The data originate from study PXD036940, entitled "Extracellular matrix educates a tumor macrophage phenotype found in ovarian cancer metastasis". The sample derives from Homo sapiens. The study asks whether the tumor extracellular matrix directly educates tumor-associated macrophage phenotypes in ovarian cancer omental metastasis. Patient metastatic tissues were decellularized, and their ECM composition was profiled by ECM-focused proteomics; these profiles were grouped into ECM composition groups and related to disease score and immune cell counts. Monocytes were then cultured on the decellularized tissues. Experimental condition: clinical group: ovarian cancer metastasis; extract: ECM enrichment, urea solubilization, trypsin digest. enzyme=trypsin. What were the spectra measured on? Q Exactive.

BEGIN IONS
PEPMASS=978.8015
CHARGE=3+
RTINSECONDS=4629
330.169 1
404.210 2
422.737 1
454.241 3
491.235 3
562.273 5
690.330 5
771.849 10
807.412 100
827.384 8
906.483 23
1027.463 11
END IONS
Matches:
  IESSSSHVAEGETLDLNC(cam)VVPGQAHAQV, probability 0.90
Formula: C122H196N36O46S
Calculated mass: 2933.3825 Da
Matched intensity: 96%
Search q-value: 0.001
Protein: Basement membrane-specific heparan sulfate proteoglycan core protein (HSPG2, P98160)
Taxon: Homo sapiens
Peptide ends: one end was not made by the enzyme
Order not shown by the fragments: I1-S3, S4-V8, A9-E10, G11-D15, L16-V19, P21-A24, H25-V28
Ion assignments: 454.241 = y4 | 807.412 = y8 | 404.210 = y8++ | 906.483 = y9 | 330.169 = b3 | 827.384 = b8 | 1027.463 = b10 | 771.849 = b15++ | 491.235 = int. PGQAH | 562.273 = int. PGQAHA